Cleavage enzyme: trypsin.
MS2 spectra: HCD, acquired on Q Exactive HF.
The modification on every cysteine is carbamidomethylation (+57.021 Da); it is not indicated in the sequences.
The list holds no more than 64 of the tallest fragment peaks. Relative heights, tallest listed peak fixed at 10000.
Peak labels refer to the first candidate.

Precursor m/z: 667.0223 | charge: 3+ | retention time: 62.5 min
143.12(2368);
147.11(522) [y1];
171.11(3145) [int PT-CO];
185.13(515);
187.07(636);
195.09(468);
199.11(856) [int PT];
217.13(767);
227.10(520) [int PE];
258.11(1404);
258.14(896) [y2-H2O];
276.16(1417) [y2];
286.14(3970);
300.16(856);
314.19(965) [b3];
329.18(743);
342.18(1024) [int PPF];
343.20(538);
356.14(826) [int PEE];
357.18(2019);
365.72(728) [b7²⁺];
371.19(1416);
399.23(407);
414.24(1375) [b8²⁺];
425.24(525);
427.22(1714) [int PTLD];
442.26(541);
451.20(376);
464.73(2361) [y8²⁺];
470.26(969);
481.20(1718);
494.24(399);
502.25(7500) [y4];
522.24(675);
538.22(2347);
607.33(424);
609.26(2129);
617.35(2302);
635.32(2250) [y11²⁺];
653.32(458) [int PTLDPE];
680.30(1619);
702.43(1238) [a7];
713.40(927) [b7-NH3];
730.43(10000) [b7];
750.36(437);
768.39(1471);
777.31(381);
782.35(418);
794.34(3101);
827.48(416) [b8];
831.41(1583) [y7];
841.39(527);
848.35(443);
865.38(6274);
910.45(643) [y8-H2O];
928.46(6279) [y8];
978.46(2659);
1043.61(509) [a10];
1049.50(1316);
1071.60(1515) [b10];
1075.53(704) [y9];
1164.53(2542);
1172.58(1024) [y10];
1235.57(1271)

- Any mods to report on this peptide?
  Nope.

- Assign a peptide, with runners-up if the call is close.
  KANVGFLPPFPTLDPEEK (very high)